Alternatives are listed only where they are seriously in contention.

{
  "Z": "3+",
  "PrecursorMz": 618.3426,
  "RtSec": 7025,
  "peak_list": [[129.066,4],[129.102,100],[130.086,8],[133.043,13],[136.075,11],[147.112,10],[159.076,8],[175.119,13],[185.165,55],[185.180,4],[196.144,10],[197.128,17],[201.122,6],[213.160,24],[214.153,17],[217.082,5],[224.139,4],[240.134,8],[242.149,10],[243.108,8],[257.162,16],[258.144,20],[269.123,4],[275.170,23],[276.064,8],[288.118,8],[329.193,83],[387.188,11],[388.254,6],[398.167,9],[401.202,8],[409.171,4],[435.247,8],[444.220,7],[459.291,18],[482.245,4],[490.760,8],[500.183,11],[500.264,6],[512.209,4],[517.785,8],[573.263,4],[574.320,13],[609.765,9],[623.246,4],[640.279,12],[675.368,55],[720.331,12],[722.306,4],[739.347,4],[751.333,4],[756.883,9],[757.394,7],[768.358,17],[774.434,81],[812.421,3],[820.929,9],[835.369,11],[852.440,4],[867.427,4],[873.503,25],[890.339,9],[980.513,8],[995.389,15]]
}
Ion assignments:
129.102 y1-H2O
130.086 y1-NH3
147.112 y1
185.165 a2
201.122 int(VT)
213.160 b2
217.082 int(TD)
243.108 int(NQ)
257.162 y2-H2O
258.144 y2-NH3
269.123 int(PGN)
275.170 y2
288.118 int(TDA)
387.188 int(VTDA)
388.254 y3
398.167 int(PGNE)
401.202 int(TDAI)
459.291 y4
482.245 b9-NH3^2
490.760 b9^2
512.209 int(PGNEN)
574.320 y5
675.368 y6
756.883 y14^2
774.434 y7
812.421 y15-NH3^2
820.929 y15^2
873.503 y8
980.513 b9
Possible sequences: {"LVKPGNENQVVTDAIQK": "confident"}
PTMs: none | Formula: C80H137N23O27 | Calculated monoisotopic mass: 1852.0054 Da | Precursor mass error: +0.3 ppm | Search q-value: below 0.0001 | Precursor neutral mass: 1852.006 Da | Order not fixed by the main ion series: L1-V2, P4-Q9
Likely also present: QLC[Carbamidomethyl]DFEDPGR, 2+, precursor 618.77. Ions: y1 175.119, b2 242.149, y3 329.193, y4 444.220, y5 573.263, y6 720.331, y8 995.389

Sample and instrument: The specimen is from Trichoplax sp. H2. Recorded for this sample: material: whole animals. Protease used: trypsin. Run on Q Exactive, fragmented with HCD.